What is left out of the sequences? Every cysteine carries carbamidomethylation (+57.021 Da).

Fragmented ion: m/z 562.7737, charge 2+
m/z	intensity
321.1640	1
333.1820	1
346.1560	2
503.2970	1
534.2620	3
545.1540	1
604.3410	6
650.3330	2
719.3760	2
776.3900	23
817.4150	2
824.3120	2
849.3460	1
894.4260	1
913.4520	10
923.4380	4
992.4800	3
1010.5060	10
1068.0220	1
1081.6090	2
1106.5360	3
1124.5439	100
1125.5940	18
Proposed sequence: GGPHGDTGLTGR, probability 99%
Modified residues: none; Chemical formula: C45H73N17O17; Mass error: -3.7 ppm; Matched intensity: 80%; Backbone bonds with an ion: 8 of 11; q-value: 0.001; Species: Flavobacterium johnsoniae; Precursor neutral mass: 1123.533 Da; Specificity: one end was not made by the enzyme
Fragment annotation:
* 333.1820 = y3
* 503.2970 = y5
* 534.2620 = y11^2+
* 604.3410 = y6
* 719.3760 = y7
* 776.3900 = y8
* 913.4520 = y9
* 992.4800 = y10-18
* 1010.5060 = y10
* 1124.5439 = parent

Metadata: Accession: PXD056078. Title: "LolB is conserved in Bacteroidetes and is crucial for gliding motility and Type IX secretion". Species sampled: Flavobacterium johnsoniae. Digestion of the proteins employed trypsin. Acquired on timsTOF Pro.